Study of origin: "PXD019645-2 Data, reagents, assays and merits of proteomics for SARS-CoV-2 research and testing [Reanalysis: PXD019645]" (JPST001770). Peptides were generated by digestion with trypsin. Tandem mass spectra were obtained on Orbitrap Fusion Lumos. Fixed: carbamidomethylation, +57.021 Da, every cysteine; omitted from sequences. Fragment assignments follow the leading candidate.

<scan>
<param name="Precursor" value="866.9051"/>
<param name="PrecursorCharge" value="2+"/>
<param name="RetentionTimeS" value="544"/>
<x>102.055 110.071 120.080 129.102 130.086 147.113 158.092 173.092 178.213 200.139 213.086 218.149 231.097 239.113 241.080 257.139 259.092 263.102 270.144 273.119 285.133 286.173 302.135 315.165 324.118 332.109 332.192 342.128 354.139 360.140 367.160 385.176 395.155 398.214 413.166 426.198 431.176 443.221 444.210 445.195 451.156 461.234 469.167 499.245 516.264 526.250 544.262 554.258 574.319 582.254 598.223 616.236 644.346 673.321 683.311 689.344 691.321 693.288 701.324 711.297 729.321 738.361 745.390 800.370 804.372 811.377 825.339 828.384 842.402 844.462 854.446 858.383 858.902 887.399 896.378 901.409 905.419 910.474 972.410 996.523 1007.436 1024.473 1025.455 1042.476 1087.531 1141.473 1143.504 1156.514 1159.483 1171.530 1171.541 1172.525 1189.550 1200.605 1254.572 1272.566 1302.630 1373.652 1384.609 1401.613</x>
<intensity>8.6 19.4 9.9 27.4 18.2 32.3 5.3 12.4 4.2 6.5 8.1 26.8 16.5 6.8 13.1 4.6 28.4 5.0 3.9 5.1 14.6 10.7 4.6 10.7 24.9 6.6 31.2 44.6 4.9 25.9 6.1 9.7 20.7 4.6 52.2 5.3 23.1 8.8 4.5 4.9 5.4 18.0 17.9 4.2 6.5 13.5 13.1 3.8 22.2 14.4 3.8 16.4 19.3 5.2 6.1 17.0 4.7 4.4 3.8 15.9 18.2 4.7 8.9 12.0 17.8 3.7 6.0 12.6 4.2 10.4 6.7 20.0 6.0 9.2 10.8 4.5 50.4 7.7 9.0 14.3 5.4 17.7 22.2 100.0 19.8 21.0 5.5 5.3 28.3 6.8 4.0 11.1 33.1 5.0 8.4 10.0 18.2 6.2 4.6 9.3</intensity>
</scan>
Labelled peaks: 147.113 y1 +K; 218.149 y2 +A; 332.192 y3 +N; 461.234 y4 +E; 574.319 y5 +I; 689.344 y6 +D; 804.372 y7 +D; 905.419 y8 +T; 1042.476 y9 +H; 1189.550 y10 +F; 1302.630 y11 +L; 259.092 b2 +EE; 360.140 b3 +T; 431.176 b4 +A; 544.262 b5 +L; 691.321 b6 +F; 828.384 b7 +H; 1159.483 b10 +TDD; 1272.566 b11 +I; 1401.613 b12 +E; 129.102 y1-18; 130.086 y1-17; 200.139 y2-18; 315.165 y3-17; 443.221 y4-18; 444.210 y4-17; 1024.473 y9-18; 1025.455 y9-17; 1171.541 y10-18; 1172.525 y10-17; 241.080 b2-18; 342.128 b3-18; 413.166 b4-18; 526.250 b5-18; 673.321 b6-18; 1141.473 b10-18; 102.055 a1; 231.097 a2; 516.264 a5; 858.383 precursor-17^2; 173.092 int TA; 239.113 int HT; 257.139 int FH-28; 285.133 int FH; 286.173 int TAL; 302.135 int ETA; 332.109 int TDD; 354.139 int HTD; 445.195 int TDDI; 469.167 int HTDD; 110.071 imm H; 120.080 imm F
Rank 1: EETALFHTDDIENAK
Chance of being right: 99%
Modifications: none
Error: +0.3 ppm
Stretches of unproven order: none